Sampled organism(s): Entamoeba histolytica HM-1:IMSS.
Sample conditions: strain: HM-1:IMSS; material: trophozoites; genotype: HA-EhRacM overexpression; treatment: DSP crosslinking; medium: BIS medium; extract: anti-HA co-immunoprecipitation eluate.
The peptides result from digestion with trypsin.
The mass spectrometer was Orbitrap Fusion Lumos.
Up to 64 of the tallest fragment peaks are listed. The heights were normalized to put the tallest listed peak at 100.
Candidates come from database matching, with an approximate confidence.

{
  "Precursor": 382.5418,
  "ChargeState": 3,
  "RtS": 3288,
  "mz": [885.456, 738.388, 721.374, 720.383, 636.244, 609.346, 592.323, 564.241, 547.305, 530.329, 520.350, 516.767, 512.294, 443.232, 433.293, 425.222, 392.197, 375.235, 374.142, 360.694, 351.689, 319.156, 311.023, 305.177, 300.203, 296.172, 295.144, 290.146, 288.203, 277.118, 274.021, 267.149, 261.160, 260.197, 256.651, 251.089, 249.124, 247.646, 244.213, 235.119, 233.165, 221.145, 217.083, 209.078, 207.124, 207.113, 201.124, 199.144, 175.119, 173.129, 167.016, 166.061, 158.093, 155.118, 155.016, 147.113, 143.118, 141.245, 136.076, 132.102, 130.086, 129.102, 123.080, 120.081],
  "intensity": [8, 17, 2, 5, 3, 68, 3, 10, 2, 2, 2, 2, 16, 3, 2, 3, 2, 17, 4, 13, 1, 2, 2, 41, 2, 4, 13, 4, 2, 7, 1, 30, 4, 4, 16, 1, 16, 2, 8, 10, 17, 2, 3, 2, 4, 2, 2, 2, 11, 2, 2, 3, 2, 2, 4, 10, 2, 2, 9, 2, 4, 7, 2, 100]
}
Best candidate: IFFEPHSIR, probability 0.99
Modifications: none; Backbone bonds with an ion: 8 of 8; Order not shown by the fragments: none
Labelled peaks: y(1) 175.12; y(2) 288.20; y(3) 375.24; y(4) 512.29; y(4)++ 256.65; y(5) 609.35; y(5)++ 305.18; y(6) 738.39; y(7) 885.46; y(7)++ 443.23; y(8)++ 516.77; b(2) 261.16; y(1)-NH3 158.09; y(4)-H2O++ 247.65; y(5)-NH3 592.32; y(5)-H2O++ 296.17; y(6)-H2O 720.38; y(6)-H2O++ 360.69; a(2) 233.17; internal SI-CO 173.13; internal SI 201.12; internal PH-CO 207.12; internal PH 235.12; internal FE-CO 249.12; internal FF-CO 267.15; internal FE 277.12; internal FF 295.14; imm F 120.08